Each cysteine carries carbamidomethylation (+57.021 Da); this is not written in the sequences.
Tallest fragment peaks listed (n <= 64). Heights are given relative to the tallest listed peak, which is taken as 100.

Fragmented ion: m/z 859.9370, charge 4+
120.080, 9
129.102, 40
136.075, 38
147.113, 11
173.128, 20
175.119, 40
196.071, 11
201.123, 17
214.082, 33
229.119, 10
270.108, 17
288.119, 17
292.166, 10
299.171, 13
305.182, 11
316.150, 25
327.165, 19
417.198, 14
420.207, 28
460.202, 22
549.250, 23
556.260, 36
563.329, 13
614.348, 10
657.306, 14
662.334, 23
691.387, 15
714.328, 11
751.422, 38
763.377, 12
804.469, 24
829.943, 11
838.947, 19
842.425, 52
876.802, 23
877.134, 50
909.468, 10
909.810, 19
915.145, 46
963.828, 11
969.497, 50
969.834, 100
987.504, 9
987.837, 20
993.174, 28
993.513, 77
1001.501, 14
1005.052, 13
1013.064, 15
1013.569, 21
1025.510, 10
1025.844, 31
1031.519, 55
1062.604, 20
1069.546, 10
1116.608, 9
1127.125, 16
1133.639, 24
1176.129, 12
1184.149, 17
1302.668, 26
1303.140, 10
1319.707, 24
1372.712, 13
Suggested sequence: (+43.01)-TSIDAYDNFDNISLAQRLEKHELIEFRR (prob. 90%)
Modified residues: carbamylation on the N-terminus | Chemical formula: C150H234N44O49 | Calculated monoisotopic mass: 3435.7171 Da | Precursor mass error: +0.5 ppm | Share of listed intensity explained: 48% | Cleavages seen: 10 of 27 | From protein: Clathrin heavy chain 1 (CLTC, Q00610) | Position in protein: 1482-1509 | Observed mass: 3435.719 Da | Residues the ladder does not order: T1-I3, N8-F9, N11-I12, S13-E19, K20-R27
Fragment matches:
mz,ion
969.83,y23+++ 13C
993.51,y24+++ 13C
1031.52,y25+++
969.50,y23+++
877.13,y21+++ 13C
915.15,y22+++
175.12,y1
751.42,y18+++
136.08,Y immonium
214.08,b2-H2O
993.17,y24+++
316.15,SID internal
876.80,y21+++
460.20,b4
1013.57,y16++ 13C
327.17,b3-H2O
1184.15,y19++
1013.06,y16++
614.35,y9++
120.08,F immonium

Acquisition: The sample material stems from Homo sapiens. Sample details: clinical group: histologically normal; time: fetal; material: testis; extract: basic reversed-phase peptide fractionation; method: basic reversed-phase fractionation, LTQ Orbitrap Elite; fraction: 11. Protease: trypsin. For these spectra the fragmentation method was HCD.